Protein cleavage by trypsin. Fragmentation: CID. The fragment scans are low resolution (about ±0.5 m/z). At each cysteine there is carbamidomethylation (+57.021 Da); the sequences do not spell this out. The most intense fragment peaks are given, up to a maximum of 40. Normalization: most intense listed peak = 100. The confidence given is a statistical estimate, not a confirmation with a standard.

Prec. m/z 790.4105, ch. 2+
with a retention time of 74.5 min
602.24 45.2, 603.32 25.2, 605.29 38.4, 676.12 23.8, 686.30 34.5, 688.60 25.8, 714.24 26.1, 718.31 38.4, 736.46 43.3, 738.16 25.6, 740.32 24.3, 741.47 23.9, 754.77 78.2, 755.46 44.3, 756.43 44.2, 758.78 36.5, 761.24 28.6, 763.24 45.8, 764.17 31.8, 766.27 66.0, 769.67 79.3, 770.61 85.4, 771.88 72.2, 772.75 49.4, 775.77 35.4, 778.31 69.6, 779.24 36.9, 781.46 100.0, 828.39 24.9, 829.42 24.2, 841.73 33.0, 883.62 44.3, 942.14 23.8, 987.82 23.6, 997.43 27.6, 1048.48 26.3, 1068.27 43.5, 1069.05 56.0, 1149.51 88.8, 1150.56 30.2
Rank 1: LFGITDSQIDIAMR
Reliability: 0.90
Could also be: none in contention
Modifications: none; Chemical formula: C69H114N18O22S; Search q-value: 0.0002; Measured neutral mass: 1578.806 Da
Peak identities:
602.24 45.2 (?), 603.32 25.2 (?), 605.29 38.4 (y5), 676.12 23.8 (?), 686.30 34.5 (?), 688.60 25.8 (?), 714.24 26.1 (?), 718.31 38.4 (y6), 736.46 43.3 (?), 738.16 25.6 (?), 740.32 24.3 (?), 741.47 23.9 (?), 754.77 78.2 (?), 755.46 44.3 (?), 756.43 44.2 (?), 758.78 36.5 (?), 761.24 28.6 (?), 763.24 45.8 (?), 764.17 31.8 (?), 766.27 66.0 (?), 769.67 79.3 (?), 770.61 85.4 (?), 771.88 72.2 (?), 772.75 49.4 (?), 775.77 35.4 (?), 778.31 69.6 (?), 779.24 36.9 (?), 781.46 100.0 (precursor-H2O^2+), 828.39 24.9 (y7-H2O), 829.42 24.2 (?), 841.73 33.0 (?), 883.62 44.3 (?), 942.14 23.8 (?), 987.82 23.6 (?), 997.43 27.6 (?), 1048.48 26.3 (y9), 1068.27 43.5 (?), 1069.05 56.0 (?), 1149.51 88.8 (y10), 1150.56 30.2 (y10 13C)